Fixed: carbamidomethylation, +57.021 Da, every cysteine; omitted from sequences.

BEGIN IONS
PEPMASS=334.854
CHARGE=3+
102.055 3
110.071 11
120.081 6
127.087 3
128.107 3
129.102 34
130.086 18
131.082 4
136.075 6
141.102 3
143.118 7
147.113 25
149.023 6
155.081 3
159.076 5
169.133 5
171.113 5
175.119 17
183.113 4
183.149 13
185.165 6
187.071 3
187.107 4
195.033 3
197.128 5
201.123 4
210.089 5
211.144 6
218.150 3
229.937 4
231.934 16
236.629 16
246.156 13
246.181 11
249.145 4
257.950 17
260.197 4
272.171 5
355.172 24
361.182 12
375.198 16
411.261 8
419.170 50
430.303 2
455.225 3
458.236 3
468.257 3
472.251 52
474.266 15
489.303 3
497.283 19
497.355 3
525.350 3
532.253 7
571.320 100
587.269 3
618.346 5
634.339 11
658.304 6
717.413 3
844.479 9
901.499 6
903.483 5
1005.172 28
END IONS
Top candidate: VADVEKDVK (probable, 90%)
Molecular formula: C43H75N11O16 | Theoretical neutral mass: 1001.5393 Da | Order taken from the database: K6-D7
Peak labels:
102.055,immonium E
129.102,y1-H2O
130.086,y1-NH3
143.118,a2
147.113,y1
171.113,b2
246.181,y2
489.303,y4
618.346,y5
717.413,y6
903.483,y8

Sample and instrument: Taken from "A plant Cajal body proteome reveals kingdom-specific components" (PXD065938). This sample is of Nicotiana benthamiana origin. Conditions of this sample: material: leaf nuclear fractions and isolated Cajal bodies; extract: fluorescence-activated sorted nuclei and particles, crosslink reversed; method: label-free, Orbitrap Exploris 480, top20 HCD; pooled peak list. Proteolytic enzyme: trypsin. Note that fragments of known charge are reported as if singly charged.